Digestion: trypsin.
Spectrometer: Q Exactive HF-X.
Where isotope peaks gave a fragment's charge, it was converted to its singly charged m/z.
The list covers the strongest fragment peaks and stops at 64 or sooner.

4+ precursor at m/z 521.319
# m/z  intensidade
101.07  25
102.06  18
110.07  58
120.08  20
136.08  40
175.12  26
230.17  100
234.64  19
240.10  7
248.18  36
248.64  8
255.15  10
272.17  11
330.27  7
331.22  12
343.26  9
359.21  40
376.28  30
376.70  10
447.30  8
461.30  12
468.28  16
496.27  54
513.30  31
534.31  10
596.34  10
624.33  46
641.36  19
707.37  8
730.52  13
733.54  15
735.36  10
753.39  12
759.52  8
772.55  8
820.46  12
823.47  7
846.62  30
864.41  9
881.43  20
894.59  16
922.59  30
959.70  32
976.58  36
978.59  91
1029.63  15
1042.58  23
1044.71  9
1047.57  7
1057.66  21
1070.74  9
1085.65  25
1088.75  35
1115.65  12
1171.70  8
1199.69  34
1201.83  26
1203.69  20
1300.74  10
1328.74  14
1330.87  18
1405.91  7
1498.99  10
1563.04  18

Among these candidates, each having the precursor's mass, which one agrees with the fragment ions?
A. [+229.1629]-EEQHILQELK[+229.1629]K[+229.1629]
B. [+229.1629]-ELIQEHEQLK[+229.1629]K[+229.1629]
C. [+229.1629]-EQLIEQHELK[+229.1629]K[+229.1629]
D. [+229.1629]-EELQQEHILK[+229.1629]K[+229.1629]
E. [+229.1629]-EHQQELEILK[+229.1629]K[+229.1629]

[+229.1629]-EHQQELEILK[+229.1629]K[+229.1629], labeled E.

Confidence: 99%
Fragment assignments: 101.07 is immonium Q, 102.06 is immonium E, 110.07 is immonium H, 230.17 is tag ion, 248.64 is b2^2, 331.22 is a1, 359.21 is b1, 376.28 is y1, 376.70 is b4^2, 468.28 is a2, 496.27 is b2, 596.34 is a3, 624.33 is b3, 733.54 is y2, 735.36 is b4-NH3, 846.62 is y3, 864.41 is b5-NH3, 881.43 is b5, 959.70 is y4, 1070.74 is y5-H2O, 1088.75 is y5, 1201.83 is y6, 1330.87 is y7